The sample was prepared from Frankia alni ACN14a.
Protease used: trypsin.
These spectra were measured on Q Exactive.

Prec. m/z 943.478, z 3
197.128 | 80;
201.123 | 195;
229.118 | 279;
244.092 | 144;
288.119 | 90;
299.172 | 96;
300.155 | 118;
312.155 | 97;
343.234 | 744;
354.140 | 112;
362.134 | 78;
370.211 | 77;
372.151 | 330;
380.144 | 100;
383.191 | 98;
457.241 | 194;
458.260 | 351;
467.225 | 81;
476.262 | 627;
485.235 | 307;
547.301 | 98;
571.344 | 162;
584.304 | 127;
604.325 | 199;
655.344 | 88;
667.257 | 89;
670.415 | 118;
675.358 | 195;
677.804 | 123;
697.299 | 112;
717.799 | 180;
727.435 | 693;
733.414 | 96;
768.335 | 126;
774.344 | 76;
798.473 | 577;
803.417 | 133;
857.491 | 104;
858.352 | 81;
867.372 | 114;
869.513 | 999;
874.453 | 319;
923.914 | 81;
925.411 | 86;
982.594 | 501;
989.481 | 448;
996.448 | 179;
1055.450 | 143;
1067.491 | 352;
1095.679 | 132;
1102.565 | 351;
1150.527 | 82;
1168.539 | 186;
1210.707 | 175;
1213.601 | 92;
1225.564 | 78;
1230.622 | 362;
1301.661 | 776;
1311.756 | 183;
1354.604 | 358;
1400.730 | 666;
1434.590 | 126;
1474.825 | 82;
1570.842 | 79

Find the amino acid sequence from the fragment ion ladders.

With m/z 943.478 and charge 3+, the precursor has a neutral mass of 2827.412 Da.

Series: y; read from: C-terminus; start: water plus a proton (19.018):
y 343.234: +324.216 = an unassigned stretch
y 458.260: +115.026 = D
y 571.344: +113.084 = L/I
y 670.415: +99.071 = V
y 727.435: +57.020 = G
y 798.473: +71.038 = A
y 869.513: +71.040 = A
y 982.594: +113.081 = L/I
y 1095.679: +113.085 = L/I
y 1210.707: +115.028 = D
y 1311.756: +101.049 = T
y 1474.825: +163.069 = Y
Mass difference, last y ion to MH+: 1353.59 = an unassigned stretch

Reading from the N-terminal end, the b series starts at a proton (1.007):
b2 229.118: +228.111 = a mass that would fit D + L/I, or E + V, or M + P
b3 300.155: +71.037 = A
b 925.411: +625.256 = an unassigned stretch
b 996.448: +71.037 = A
b 1067.491: +71.043 = A
b 1168.539: +101.048 = T
b 1225.564: +57.025 = G
b 1354.604: +129.040 = E

So far the sequence reads <gap 228.111>A<gap 625.256>AATGEYTDLLAAGVLD<gap 324.216>, with masses in place of the unread parts. I and L are not distinguished.

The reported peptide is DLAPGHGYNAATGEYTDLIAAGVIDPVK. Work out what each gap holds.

The gap of 228.111 is DL, calculated 228.111.
The gap of 625.256 is PGHGYN, calculated 625.261.
The gap of 324.216 is PVK, calculated 324.216.
Its calculated mass is 2827.403 Da, and the precursor gives 2827.412.

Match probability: 99%
Labelled peaks:
869.51 y9
343.23 y3
727.44 y7
798.47 y8
982.59 y10
1354.60 b14
1067.49 b11
458.26 y4
229.12 b2
201.12 a2
1168.54 b12
1311.76 y13
996.45 b10
1210.71 y12
571.34 y5
1095.68 y11
677.80 b14++
670.42 y6
300.16 b3
867.37 b17++
380.14 internal YTD
312.16 internal DPV
299.17 internal AAGV
288.12 internal TGE
925.41 b9
1150.53 b12-H2O
1474.83 y14
923.91 b18++
197.13 internal PV
1225.56 b13
362.13 internal YTD-H2O